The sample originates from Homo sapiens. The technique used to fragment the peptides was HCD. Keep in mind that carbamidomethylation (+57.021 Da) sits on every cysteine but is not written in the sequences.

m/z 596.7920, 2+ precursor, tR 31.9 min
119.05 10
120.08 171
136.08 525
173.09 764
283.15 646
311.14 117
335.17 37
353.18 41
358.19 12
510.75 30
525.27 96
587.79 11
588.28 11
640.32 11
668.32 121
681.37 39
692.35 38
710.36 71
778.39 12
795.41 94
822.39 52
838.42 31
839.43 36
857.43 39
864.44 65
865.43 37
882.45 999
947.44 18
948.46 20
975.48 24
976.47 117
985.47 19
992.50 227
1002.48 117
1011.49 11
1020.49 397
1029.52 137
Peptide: YFSNRPGPTPG [confident]
Modifications: none
Elemental formula: C54H77N15O16
Theoretical neutral mass: 1191.5673 Da
Explained intensity: 91%
Protein's organism: Homo sapiens
Precursor neutral mass: 1191.569 Da
Fragment ions:
Imm-F	120.08
Imm-Y	136.08
y2	173.09
a2	283.15
b2	311.14
y4-H2O	353.18
internal SNR	358.19
b9++	510.75
y6	525.27
precursor-H2O++	587.79
precursor-NH3++	588.28
a5	640.32
b5	668.32
y7	681.37
y8-NH3	778.39
y8	795.41
b7	822.39
y9-H2O	864.44
y9-NH3	865.43
y9	882.45
a9	992.50
b9-H2O	1002.48
b9	1020.49
y10	1029.52